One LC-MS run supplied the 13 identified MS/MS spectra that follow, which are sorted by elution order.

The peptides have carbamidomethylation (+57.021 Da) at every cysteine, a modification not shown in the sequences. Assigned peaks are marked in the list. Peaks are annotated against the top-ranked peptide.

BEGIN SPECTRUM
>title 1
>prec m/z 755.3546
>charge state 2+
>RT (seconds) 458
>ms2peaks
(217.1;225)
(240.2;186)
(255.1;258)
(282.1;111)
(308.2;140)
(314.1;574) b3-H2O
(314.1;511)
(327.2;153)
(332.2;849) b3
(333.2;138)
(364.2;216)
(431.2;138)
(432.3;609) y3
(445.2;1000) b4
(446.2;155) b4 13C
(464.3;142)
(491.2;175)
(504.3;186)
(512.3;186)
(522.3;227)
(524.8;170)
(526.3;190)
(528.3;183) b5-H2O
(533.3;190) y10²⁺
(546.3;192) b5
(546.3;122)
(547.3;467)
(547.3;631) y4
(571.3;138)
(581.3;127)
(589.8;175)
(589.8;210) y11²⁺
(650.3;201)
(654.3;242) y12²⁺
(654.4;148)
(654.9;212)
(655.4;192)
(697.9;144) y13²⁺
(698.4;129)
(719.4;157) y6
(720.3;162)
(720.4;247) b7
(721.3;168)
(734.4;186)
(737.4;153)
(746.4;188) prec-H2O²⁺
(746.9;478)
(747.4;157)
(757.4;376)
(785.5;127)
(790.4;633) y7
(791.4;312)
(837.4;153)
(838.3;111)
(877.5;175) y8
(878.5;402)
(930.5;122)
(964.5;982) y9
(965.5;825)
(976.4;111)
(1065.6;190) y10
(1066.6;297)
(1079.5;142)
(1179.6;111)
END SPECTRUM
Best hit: DSELTSSATADREK
How sure: 0.99
Close rivals: -
PTMs: none
Formula: C59H100N18O28
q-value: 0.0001
Measured neutral mass: 1508.695 Da

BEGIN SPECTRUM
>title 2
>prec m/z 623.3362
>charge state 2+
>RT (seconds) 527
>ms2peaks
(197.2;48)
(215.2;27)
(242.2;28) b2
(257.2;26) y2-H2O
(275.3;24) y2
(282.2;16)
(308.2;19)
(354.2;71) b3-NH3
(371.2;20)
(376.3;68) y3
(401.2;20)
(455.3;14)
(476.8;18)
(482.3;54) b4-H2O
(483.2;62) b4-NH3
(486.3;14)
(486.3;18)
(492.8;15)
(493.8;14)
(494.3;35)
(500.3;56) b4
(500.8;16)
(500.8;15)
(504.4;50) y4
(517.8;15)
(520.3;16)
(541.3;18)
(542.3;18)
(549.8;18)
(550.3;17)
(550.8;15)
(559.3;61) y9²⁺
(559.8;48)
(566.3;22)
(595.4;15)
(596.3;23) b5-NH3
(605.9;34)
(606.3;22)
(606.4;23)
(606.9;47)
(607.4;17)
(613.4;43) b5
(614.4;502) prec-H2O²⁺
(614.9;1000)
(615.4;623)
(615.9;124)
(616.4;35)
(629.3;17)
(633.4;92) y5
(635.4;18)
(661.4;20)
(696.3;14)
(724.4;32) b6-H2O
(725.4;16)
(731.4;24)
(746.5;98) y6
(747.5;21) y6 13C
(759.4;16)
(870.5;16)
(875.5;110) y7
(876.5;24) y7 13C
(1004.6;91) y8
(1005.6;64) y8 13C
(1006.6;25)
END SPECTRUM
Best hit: QLEELEQTKK
How sure: 0.99
Close rivals: -
PTMs: none
Formula: C53H92N14O20
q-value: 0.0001
Measured neutral mass: 1244.658 Da

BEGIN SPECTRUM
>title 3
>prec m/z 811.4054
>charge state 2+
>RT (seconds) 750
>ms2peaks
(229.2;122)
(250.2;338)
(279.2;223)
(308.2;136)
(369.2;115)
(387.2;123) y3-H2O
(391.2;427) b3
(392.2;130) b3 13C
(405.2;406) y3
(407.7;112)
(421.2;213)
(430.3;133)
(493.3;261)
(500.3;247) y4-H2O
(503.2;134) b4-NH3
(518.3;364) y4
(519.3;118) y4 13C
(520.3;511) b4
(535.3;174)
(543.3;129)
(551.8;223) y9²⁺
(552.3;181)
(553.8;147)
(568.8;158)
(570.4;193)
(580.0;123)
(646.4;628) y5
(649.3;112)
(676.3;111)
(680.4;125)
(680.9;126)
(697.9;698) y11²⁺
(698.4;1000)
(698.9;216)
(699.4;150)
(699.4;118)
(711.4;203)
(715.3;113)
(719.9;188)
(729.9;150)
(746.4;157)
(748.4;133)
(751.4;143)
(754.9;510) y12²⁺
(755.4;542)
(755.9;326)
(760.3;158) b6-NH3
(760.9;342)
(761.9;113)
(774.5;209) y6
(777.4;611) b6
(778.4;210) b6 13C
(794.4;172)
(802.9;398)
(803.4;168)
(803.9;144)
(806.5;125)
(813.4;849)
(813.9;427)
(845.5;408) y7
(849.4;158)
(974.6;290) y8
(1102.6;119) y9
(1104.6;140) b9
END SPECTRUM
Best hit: INYEQEAQKLEEK
How sure: 0.99
Close rivals: -
PTMs: none
Formula: C70H112N18O26
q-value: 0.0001
Measured neutral mass: 1620.796 Da

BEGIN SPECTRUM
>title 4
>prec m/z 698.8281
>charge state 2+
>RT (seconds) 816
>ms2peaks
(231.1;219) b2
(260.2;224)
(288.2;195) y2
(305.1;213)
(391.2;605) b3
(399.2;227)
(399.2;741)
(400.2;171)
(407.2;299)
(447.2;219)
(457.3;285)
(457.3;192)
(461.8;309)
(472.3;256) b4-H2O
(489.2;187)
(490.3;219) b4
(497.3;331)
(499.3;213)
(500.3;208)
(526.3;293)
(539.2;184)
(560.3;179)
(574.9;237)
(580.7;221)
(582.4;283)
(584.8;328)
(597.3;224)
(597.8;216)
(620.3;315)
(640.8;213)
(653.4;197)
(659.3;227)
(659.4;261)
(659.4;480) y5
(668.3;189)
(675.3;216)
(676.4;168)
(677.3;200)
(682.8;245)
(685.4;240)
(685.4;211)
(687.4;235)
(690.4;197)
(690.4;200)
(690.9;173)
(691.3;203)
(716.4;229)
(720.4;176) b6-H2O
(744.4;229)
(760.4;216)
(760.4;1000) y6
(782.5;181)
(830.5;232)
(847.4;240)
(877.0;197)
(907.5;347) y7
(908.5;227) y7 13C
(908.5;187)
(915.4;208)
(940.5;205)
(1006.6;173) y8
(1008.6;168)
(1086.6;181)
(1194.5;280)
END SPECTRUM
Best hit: TECVFTQQDLR
How sure: 0.90
Close rivals: -
PTMs: only the fixed ones
Formula: C58H93N17O21S
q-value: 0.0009
Measured neutral mass: 1395.642 Da

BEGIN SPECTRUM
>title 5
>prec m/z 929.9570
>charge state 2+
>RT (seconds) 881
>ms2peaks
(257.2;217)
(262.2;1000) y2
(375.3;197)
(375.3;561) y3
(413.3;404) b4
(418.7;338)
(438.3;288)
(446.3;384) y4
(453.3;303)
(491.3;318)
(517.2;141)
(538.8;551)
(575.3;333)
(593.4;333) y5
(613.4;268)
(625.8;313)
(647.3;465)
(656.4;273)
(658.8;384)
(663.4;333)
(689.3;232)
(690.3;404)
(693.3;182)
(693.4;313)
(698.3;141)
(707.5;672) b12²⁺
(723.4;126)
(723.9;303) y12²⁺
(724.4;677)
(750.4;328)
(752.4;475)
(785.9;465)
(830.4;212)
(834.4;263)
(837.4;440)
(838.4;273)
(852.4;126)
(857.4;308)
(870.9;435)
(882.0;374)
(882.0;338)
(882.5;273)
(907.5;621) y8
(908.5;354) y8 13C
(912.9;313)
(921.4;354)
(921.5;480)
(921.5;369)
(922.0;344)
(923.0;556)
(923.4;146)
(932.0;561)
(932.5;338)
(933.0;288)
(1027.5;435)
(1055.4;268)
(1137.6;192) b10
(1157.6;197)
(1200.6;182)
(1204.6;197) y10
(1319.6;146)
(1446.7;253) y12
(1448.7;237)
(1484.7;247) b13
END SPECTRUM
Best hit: VSIIQNHCGQEFALDK
How sure: 0.99
Close rivals: -
PTMs: only the fixed ones
Formula: C80H127N23O26S
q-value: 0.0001
Measured neutral mass: 1857.899 Da

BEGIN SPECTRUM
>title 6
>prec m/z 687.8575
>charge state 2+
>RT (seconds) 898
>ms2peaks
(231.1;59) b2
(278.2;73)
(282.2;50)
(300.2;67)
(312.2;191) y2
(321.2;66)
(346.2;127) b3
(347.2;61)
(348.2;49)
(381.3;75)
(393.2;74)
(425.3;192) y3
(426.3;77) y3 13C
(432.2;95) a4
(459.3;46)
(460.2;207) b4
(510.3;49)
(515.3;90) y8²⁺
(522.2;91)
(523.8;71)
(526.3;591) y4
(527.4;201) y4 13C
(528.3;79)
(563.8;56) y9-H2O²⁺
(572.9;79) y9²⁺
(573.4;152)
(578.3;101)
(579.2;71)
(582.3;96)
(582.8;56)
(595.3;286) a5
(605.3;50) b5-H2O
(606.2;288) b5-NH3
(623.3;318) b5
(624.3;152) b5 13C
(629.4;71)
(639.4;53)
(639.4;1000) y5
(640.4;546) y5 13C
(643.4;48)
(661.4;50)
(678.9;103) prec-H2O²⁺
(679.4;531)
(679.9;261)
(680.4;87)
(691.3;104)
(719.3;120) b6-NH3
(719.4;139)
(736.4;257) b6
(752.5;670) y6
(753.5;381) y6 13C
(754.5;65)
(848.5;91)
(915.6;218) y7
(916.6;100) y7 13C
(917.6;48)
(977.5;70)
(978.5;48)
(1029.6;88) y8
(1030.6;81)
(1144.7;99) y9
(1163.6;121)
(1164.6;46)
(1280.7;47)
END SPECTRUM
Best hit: TEDNYILTLHR
How sure: 0.90
Close rivals: -
PTMs: none
Formula: C60H95N17O20
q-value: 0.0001
Measured neutral mass: 1373.700 Da

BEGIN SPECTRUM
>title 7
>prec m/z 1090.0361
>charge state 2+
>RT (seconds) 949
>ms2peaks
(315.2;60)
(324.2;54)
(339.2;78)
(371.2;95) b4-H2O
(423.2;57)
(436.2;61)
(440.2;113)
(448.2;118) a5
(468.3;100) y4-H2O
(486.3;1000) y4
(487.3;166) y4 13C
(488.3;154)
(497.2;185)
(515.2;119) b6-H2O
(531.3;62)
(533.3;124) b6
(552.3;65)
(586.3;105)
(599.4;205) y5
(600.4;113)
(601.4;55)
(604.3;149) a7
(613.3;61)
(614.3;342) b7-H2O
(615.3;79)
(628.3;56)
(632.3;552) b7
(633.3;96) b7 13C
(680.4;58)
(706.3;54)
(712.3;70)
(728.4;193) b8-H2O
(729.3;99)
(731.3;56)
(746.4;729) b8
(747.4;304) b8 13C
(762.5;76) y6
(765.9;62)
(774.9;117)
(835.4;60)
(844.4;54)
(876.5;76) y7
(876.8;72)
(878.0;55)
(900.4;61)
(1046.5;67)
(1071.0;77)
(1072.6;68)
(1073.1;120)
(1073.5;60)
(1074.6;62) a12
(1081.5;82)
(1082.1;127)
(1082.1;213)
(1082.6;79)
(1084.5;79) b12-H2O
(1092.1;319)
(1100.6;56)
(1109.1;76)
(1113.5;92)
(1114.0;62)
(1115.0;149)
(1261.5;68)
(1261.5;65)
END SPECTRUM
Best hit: EGTTSGVNPSTANSNYLPLTR
How sure: 0.90
Close rivals: -
PTMs: none
Formula: C91H147N27O35
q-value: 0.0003
Measured neutral mass: 2178.058 Da

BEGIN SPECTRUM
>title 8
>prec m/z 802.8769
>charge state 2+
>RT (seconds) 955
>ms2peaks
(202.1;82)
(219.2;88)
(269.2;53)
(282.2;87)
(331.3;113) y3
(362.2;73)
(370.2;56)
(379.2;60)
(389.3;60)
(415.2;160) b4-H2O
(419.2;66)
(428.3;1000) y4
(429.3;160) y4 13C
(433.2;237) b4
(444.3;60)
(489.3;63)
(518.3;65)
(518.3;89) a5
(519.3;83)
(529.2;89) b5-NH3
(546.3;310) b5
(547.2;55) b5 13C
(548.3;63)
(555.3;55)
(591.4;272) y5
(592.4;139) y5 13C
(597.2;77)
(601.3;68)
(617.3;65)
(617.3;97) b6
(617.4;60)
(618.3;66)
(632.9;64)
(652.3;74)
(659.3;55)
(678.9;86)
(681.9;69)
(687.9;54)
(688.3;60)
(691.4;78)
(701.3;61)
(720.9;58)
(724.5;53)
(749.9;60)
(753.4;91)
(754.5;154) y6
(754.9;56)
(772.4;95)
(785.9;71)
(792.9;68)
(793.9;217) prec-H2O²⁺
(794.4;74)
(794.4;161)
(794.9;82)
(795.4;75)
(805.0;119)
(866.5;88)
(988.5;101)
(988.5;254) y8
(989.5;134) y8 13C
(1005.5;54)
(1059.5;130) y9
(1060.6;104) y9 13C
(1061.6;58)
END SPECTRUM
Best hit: ACSNLASM[+15.9949]YYPLAK
How sure: 0.99
Close rivals: -
PTMs: oxidation on M8
Formula: C70H109N17O22S2
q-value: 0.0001
Measured neutral mass: 1603.739 Da

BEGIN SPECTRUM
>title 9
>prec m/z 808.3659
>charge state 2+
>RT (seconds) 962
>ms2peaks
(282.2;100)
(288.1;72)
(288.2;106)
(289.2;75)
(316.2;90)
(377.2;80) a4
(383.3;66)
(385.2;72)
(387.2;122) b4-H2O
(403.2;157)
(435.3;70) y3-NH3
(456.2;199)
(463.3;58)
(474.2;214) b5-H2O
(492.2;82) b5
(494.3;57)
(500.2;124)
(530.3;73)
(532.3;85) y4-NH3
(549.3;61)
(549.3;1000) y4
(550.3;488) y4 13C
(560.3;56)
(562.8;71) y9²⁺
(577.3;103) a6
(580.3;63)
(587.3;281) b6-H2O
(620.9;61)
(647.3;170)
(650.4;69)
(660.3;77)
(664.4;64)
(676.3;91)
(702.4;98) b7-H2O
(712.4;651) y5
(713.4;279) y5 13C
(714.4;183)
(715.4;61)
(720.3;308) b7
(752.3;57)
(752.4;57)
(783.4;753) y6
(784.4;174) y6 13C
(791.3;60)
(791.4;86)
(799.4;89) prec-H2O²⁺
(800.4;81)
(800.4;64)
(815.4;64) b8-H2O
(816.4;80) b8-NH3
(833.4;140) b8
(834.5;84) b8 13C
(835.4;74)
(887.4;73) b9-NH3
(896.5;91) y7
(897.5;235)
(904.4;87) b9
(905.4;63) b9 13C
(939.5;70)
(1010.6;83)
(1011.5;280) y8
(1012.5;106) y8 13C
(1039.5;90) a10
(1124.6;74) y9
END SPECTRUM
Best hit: DSDSSLDIAYPNYR
How sure: 0.90
Close rivals: -
PTMs: none
Formula: C69H102N18O27
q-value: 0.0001
Measured neutral mass: 1614.717 Da

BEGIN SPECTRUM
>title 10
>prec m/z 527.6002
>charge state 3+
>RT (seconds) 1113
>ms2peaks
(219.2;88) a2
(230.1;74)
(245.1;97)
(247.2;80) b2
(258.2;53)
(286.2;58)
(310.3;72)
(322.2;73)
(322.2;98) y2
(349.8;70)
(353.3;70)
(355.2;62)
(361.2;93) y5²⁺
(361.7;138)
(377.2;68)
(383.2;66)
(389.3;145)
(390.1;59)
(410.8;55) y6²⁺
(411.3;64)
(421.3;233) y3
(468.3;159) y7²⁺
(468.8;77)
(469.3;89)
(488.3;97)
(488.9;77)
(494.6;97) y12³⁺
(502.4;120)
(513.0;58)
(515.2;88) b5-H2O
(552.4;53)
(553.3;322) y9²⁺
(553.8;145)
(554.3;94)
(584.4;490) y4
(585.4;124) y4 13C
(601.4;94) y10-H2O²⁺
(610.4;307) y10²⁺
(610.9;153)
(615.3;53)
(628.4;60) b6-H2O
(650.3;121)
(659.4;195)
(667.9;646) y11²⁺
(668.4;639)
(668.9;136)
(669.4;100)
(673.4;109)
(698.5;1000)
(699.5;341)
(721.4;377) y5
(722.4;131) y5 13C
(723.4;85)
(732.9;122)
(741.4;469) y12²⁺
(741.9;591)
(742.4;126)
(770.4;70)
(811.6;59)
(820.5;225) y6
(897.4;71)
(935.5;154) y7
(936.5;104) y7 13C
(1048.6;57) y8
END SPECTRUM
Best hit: VFDNGIDVHYVFR
How sure: 0.99
Close rivals: -
PTMs: none
Formula: C74H105N19O20
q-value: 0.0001
Measured neutral mass: 1579.779 Da

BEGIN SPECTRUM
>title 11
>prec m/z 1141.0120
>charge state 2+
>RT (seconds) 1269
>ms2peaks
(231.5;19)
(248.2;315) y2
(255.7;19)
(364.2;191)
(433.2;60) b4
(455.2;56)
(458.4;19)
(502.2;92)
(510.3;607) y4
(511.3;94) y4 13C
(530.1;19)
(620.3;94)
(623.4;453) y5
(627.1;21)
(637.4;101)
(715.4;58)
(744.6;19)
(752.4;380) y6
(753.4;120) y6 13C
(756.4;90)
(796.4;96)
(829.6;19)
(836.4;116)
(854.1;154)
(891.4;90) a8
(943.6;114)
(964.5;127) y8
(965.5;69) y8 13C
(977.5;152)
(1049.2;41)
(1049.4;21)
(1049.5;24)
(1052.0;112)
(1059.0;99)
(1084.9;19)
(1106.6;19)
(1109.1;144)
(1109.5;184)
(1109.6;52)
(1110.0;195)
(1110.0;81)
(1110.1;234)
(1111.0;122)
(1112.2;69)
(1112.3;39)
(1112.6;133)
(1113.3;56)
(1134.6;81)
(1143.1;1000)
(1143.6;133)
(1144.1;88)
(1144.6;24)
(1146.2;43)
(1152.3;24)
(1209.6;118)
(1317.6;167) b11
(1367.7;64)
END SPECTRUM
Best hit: [+42.0106]-M[+15.9949]EGGEEEVERIPDELFDTK
How sure: 0.90
Close rivals: -
PTMs: acetylation on the N-terminus and oxidation on M1
Formula: C96H149N23O39S
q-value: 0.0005
Measured neutral mass: 2280.009 Da

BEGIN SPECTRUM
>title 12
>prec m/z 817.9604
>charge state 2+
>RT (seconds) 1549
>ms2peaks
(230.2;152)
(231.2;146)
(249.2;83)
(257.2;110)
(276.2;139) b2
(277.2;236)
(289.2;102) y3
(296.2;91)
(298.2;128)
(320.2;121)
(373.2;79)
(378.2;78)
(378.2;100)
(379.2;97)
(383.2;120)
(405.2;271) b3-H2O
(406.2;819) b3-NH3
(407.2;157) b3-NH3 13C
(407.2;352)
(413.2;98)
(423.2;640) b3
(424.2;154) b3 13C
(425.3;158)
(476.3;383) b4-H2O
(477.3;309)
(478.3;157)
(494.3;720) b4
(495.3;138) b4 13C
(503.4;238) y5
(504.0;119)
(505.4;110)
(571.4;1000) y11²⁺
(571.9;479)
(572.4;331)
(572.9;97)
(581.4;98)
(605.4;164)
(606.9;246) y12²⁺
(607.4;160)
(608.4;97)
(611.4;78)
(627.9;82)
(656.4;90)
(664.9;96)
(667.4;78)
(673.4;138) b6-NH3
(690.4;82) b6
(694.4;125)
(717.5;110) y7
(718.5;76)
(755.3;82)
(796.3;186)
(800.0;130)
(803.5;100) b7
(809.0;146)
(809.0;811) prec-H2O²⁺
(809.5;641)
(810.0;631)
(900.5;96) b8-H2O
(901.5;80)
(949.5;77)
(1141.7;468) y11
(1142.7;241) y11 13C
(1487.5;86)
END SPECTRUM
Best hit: QFFAPVIDITTLAAK
How sure: 0.99
Close rivals: -
PTMs: none
Formula: C78H123N17O21
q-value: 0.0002
Measured neutral mass: 1633.906 Da

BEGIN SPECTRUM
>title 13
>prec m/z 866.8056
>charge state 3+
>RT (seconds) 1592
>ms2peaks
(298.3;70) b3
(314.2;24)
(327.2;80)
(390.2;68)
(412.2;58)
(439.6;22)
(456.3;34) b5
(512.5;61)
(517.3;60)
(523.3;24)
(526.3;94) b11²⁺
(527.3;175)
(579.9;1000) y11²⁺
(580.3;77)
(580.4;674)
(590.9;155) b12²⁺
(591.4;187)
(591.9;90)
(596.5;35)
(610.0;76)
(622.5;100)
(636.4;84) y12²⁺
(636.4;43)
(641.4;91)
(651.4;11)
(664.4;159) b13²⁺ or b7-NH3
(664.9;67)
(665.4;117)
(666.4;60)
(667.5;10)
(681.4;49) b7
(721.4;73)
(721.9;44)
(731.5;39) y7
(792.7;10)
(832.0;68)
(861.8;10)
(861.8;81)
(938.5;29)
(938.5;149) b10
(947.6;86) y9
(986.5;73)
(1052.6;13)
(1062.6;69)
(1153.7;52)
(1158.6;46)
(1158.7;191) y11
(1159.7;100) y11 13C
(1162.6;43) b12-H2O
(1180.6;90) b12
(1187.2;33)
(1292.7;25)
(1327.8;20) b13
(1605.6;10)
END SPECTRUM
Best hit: ILATGPQEGAIEFIPNDTLASILSK
How sure: 0.90
Close rivals: -
PTMs: none
Formula: C117H192N28O38
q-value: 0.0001
Measured neutral mass: 2597.395 Da

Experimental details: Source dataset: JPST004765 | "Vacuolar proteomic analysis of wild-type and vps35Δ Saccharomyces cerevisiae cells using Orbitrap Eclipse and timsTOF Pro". This sample is of Saccharomyces cerevisiae origin. Sample conditions: strain: BY4741; material: isolated vacuoles; genotype: vps35 deletion; time: stationary phase. The proteins were cleaved with trypsin. Fragment tolerance: 0.5 m/z.